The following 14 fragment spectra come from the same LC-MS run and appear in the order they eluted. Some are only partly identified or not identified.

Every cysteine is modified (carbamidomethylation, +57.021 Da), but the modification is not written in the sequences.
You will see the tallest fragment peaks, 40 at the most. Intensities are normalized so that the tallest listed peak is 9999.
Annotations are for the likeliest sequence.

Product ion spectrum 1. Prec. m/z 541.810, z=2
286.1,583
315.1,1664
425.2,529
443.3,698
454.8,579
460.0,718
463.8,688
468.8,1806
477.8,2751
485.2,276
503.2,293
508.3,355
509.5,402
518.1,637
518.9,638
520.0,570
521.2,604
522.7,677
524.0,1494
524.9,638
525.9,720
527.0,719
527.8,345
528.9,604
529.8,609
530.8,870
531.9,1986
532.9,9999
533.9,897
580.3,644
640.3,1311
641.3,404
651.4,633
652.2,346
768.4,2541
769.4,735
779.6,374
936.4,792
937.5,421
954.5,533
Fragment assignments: none made
Proposed sequence: not identified

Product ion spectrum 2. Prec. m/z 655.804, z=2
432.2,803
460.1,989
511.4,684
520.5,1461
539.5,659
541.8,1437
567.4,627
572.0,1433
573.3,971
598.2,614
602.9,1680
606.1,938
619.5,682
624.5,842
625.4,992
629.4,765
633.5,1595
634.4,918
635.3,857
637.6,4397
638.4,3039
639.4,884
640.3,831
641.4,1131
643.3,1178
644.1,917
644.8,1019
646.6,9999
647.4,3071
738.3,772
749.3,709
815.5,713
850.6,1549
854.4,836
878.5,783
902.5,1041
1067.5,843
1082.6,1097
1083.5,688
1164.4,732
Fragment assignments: none made
Proposed sequence: unassigned

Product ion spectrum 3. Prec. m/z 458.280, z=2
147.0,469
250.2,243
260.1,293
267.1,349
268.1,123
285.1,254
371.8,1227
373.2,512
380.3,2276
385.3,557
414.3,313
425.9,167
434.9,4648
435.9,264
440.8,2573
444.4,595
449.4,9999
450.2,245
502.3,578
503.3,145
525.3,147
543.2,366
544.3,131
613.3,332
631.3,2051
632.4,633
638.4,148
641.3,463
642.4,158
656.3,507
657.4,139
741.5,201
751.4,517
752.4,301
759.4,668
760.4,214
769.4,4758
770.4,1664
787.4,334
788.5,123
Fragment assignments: {"y1": 147.0, "y2": 260.1, "y3": 373.2, "y4": 502.3, "y5": 631.3, "y6": 759.4, "y6++": 380.3, "b2": 285.1, "b3": 414.3, "b4": 543.2, "b5": 656.3, "b6": 769.4, "y5-H2O": 613.3, "b2-H2O": 267.1, "b6-H2O": 751.4, "p-H2O++": 449.4, "y4 isotope": 503.3, "b4 isotope": 544.3, "y5 isotope": 632.4, "b5 isotope": 657.4, "y6 isotope": 760.4, "b6 isotope": 770.4}
Proposed sequence: [+27.9949]-KKEELLK
Probability correct: 45%
Alternative assignments: [+27.9949]-KKEEIIK, 45%

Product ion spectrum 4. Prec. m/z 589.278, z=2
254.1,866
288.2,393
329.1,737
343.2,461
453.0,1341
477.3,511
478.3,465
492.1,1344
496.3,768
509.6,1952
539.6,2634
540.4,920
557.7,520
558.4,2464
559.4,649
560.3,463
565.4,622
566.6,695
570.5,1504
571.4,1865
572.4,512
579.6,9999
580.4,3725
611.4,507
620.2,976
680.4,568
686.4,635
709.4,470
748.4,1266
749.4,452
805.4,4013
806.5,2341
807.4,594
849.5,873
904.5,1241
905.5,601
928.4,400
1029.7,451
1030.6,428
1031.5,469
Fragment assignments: {"y5": 558.4, "y6": 686.4, "y7": 849.5, "b3": 329.1, "b4": 492.1, "b5": 620.2, "b9": 1031.5, "y5 isotope": 559.4}
Proposed sequence: [+27.9949]-GNEYQPSNIK
Probability correct: 40%
Alternative assignments: -

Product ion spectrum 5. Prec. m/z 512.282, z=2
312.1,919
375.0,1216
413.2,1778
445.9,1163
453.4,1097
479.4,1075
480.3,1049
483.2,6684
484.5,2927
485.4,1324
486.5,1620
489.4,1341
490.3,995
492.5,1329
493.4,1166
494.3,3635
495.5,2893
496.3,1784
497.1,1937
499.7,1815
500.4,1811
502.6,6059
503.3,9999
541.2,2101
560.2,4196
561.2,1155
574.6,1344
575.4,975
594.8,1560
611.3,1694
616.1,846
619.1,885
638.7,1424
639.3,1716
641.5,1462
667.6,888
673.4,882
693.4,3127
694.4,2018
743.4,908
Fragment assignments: {"y5": 483.2, "y6": 611.3, "b3": 312.1, "b4": 413.2, "b5": 541.2, "p-H2O++": 503.3}
Proposed sequence: [+27.9949]-VLATQPGPGR
Probability correct: 30%
Alternative assignments: -

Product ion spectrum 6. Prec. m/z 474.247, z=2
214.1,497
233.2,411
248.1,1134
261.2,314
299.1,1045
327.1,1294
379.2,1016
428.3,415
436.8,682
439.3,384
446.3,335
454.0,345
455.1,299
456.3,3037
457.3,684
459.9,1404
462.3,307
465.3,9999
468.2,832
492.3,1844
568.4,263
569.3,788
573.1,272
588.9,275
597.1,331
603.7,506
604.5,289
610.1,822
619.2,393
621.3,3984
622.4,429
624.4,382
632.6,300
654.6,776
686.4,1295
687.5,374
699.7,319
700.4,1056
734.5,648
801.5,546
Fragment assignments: {"y2": 248.1, "y3": 379.2, "y4": 492.3, "y5": 621.3, "y6": 734.5, "b2": 214.1, "b3": 327.1, "b4": 456.3, "b5": 569.3, "b6": 700.4, "b7": 801.5, "a3": 299.1, "p-H2O++": 465.3, "b4 isotope": 457.3, "y5 isotope": 622.4}
Proposed sequence: [+27.9949]-ANLEIMTK
Probability correct: 90%
Alternative assignments: -

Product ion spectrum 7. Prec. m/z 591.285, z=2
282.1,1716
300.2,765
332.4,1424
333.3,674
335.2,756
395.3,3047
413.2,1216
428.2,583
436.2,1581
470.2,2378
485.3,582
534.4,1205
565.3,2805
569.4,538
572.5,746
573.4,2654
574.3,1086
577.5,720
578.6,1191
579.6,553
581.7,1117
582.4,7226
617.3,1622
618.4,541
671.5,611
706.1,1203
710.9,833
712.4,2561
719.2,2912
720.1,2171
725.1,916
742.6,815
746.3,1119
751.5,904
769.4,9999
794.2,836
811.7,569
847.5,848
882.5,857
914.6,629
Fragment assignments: {"y2": 335.2, "y3": 436.2, "y4": 565.3, "y5": 712.4, "y6": 769.4, "y7": 882.5, "y8++": 485.3, "b3": 300.2, "b4": 413.2, "b5": 470.2, "b6": 617.3, "b7": 746.3, "b8": 847.5, "b3-H2O": 282.1, "b4-H2O": 395.3, "p-H2O++": 582.4, "b6 isotope": 618.4}
Proposed sequence: [+27.9949]-ALSIGFETCR
Probability correct: 90%
Alternative assignments: -

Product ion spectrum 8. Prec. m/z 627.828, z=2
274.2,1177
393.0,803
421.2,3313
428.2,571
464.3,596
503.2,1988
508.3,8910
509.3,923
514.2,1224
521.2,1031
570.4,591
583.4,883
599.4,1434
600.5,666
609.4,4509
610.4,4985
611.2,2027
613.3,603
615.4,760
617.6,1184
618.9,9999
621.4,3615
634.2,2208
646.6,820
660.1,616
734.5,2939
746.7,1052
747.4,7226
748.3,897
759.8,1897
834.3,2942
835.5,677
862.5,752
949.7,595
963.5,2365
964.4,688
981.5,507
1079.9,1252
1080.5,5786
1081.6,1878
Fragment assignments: {"y2": 274.2, "y3": 421.2, "y4": 508.3, "y5": 621.4, "y6": 734.5, "y7": 862.5, "y8": 949.7, "b3": 393.0, "b4": 521.2, "b5": 634.2, "b6": 747.4, "b7": 834.3, "b8": 981.5, "b9": 1080.5, "b4-H2O": 503.2, "b8-H2O": 963.5, "p-H2O++": 618.9, "y4 isotope": 509.3, "b6 isotope": 748.3, "b7 isotope": 835.5, "b9 isotope": 1081.6}
Proposed sequence: [+27.9949]-YNSQLLSFVR
Probability correct: 90%
Alternative assignments: -

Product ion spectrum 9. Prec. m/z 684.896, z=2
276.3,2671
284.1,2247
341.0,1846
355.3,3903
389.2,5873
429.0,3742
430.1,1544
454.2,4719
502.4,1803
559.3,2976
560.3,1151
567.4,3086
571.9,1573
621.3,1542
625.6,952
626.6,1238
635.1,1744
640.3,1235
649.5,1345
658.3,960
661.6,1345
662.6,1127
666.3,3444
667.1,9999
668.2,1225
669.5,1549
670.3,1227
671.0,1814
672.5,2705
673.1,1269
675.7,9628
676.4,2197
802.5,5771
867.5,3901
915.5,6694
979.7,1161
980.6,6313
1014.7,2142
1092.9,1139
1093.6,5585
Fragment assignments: {"y2": 276.3, "y3": 389.2, "y4": 502.4, "y5": 559.3, "y7": 802.5, "y8": 915.5, "y9": 1014.7, "y11++": 571.9, "y12++": 621.3, "b3": 284.1, "b4": 355.3, "b5": 454.2, "b6": 567.4, "b9": 867.5, "b10": 980.6, "b11": 1093.6, "y6-H2O": 669.5, "p-H2O++": 675.7, "y5 isotope": 560.3}
Proposed sequence: [+27.9949]-VVGAVIDQGLITR
Probability correct: 90%
Alternative assignments: -

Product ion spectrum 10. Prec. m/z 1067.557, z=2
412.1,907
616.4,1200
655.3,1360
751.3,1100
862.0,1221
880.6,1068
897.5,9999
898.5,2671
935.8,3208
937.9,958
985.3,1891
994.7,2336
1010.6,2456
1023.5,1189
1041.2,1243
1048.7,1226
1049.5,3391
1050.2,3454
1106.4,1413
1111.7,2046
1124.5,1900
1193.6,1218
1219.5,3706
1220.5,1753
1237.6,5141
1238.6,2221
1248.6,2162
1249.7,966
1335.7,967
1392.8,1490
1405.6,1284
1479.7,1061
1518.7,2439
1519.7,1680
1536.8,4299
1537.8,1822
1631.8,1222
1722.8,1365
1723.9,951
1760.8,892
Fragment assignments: {"y5": 616.4, "y8": 897.5, "y9": 1010.6, "y10": 1111.7, "y11": 1248.6, "y12": 1335.7, "y13": 1392.8, "y14": 1479.7, "y15": 1536.8, "y16": 1722.8, "y16++": 862.0, "y17++": 935.8, "b3": 412.1, "b5": 655.3, "b9": 1023.5, "b10": 1124.5, "b11": 1237.6, "b13": 1405.6, "b14": 1518.7, "b15": 1631.8, "b16": 1760.8, "b17++": 937.9, "b18++": 994.7, "y8-NH3": 880.6, "b10-H2O": 1106.4, "b11-H2O": 1219.5, "y8 isotope": 898.5, "b11-H2O isotope": 1220.5, "b11 isotope": 1238.6, "y11 isotope": 1249.7, "b14 isotope": 1519.7, "y15 isotope": 1537.8, "y16 isotope": 1723.9}
Proposed sequence: [+27.9949]-HVFWGSGSHTLPALLENLK
Probability correct: 90%
Alternative assignments: -

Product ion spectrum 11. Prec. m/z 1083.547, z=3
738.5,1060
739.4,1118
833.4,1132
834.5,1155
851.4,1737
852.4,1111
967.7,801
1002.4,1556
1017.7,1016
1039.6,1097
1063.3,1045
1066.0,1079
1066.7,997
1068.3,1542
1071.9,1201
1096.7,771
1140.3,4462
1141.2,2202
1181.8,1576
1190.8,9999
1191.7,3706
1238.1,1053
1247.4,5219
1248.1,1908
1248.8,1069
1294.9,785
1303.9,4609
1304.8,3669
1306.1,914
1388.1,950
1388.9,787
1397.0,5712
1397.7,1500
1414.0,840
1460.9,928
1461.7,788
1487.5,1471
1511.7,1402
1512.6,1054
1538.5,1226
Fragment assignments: {"y7": 833.4, "y18++": 1017.7, "y19++": 1068.3, "y21++": 1140.3, "y22++": 1190.8, "y23++": 1247.4, "y24++": 1303.9, "y25++": 1397.0, "y26++": 1460.9, "y27++": 1511.7, "b24++": 1306.1, "b26++": 1414.0, "b27++": 1487.5, "y22-H2O++": 1181.8, "y24-H2O++": 1294.9, "b6-H2O": 738.5, "b6-NH3": 739.4, "b9-H2O": 1039.6, "b16++ or b7-H2O": 851.4}
Proposed sequence: INTQWLLTSGTTEANAWKSTLVGHDTFT[+27.9949]K
Probability correct: 40%
Alternative assignments: INTQWLLTSGTTEANAWKSTLVGHDT[+27.9949]FTK, 20%; INTQWLLTSGTTEANAWKS[+27.9949]TLVGHDTFTK, 10%; INTQWLLTSGTTEANAWKST[+27.9949]LVGHDTFTK, 5%

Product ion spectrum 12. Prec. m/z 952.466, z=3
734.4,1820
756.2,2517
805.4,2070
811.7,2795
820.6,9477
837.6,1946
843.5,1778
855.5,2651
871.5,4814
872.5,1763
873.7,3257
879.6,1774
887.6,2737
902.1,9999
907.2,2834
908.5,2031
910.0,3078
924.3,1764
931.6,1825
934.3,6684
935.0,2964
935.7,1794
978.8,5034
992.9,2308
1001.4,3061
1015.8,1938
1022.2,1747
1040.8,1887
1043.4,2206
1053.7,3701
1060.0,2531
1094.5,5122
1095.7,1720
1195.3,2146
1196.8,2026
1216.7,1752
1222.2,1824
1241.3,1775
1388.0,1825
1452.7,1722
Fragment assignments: {"y7": 855.5, "y9": 1053.7, "y10": 1216.7, "y17++": 992.9, "b6": 734.4, "b7": 871.5, "b13++": 756.2, "b14++": 820.6, "b15++": 902.1, "b17++": 1001.4, "b20++": 1196.8, "y16-H2O++": 935.7, "b14-H2O++": 811.7, "a7": 843.5, "b7 isotope": 872.5}
Proposed sequence: [+27.9949]-VEHINLHPELDGQEYVVEFDFLGK
Probability correct: 35%
Alternative assignments: -

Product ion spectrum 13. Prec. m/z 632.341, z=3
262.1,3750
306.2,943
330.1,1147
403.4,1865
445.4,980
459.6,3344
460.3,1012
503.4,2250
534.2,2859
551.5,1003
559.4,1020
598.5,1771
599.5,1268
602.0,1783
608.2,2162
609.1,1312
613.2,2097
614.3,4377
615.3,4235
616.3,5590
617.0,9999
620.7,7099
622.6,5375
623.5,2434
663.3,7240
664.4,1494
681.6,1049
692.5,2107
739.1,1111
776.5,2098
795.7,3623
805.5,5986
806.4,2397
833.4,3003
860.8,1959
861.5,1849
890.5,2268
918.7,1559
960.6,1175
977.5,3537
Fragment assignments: {"y2": 306.2, "y4": 534.2, "y5": 663.3, "y6": 776.5, "y7": 890.5, "y8": 977.5, "b6": 692.5, "b7": 805.5, "b7++": 403.4, "b8": 918.7, "b8++": 459.6, "b9++": 503.4, "b11++": 617.0, "b12++": 681.6, "b13++": 739.1, "b14++": 795.7, "b10-H2O++": 551.5, "y5 isotope": 664.4, "b7 isotope": 806.4}
Proposed sequence: [+27.9949]-HLIATQLLSNLEDIMR
Probability correct: 70%
Alternative assignments: HLIAT[+27.9949]QLLSNLEDIMR, 10%

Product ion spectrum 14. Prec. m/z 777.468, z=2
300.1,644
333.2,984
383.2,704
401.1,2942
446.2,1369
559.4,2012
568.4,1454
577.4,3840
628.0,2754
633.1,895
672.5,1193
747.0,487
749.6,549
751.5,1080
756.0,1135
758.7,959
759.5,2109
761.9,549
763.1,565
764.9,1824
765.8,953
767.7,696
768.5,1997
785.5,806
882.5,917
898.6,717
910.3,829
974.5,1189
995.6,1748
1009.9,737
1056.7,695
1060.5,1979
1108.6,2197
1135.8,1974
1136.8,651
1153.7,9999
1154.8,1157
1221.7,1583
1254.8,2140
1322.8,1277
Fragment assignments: {"y3": 333.2, "y4": 446.2, "y5": 559.4, "y6": 672.5, "y7": 785.5, "y8": 898.6, "y10": 1056.7, "y11": 1153.7, "y11++": 577.4, "y12": 1254.8, "y12++": 628.0, "b3": 300.1, "b4": 401.1, "b9": 882.5, "b10": 995.6, "b11": 1108.6, "b12": 1221.7, "b13": 1322.8, "y7-H2O": 767.7, "y11-H2O": 1135.8, "y11-H2O++": 568.4, "b4-H2O": 383.2, "b8-H2O": 751.5, "y11 isotope": 1154.8}
Proposed sequence: [+27.9949]-ASITPGTILIILTGR
Probability correct: 80%
Alternative assignments: AS[+27.9949]ITPGTILIILTGR, 5%

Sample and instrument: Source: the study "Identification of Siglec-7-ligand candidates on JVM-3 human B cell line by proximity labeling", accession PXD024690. The analysed material came from Homo sapiens. Sample conditions: strain: JVM-3; material: cells; treatment: Siglec-7-Fc bait; extract: streptavidin pull-down of proximity-biotinylated proteins. Digestion of the proteins employed trypsin. Fragmentation by CID; spectra measured on LTQ Orbitrap Elite. Fragment masses are of low resolution, good to about 0.5 m/z.